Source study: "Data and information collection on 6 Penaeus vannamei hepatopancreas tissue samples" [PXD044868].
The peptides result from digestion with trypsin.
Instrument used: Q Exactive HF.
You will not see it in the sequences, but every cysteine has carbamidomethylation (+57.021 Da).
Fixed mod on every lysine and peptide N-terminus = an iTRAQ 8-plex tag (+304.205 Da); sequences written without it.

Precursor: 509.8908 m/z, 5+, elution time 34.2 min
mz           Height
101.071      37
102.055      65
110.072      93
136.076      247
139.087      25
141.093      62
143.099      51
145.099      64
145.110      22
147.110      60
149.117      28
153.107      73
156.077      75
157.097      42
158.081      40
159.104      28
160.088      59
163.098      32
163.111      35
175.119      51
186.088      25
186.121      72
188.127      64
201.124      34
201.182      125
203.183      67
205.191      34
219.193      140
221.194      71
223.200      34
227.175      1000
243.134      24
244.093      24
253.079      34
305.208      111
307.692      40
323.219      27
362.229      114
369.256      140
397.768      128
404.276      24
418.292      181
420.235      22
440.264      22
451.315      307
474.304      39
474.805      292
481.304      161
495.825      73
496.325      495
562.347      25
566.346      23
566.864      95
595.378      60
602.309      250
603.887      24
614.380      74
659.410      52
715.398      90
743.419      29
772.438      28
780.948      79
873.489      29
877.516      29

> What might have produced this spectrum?
KGPGALGQQDLEEYK
Chance of being right: 99%

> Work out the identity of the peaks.
451.315 y1, 614.380 y2, 307.692 y2++, 743.419 y3, 369.256 b1++, 397.768 b2++, 474.805 b4++, 566.864 b6++, 595.378 b7++, 659.410 b8++, 780.948 b10++, 772.438 b10-NH3++, 101.071 immonium Q, 102.055 immonium E, 136.076 immonium Y, 305.208 cleaved tag

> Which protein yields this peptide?
Angiotensin-converting enzyme (C7M84_002895, A0A3R7PPB7), residues 76 to 90.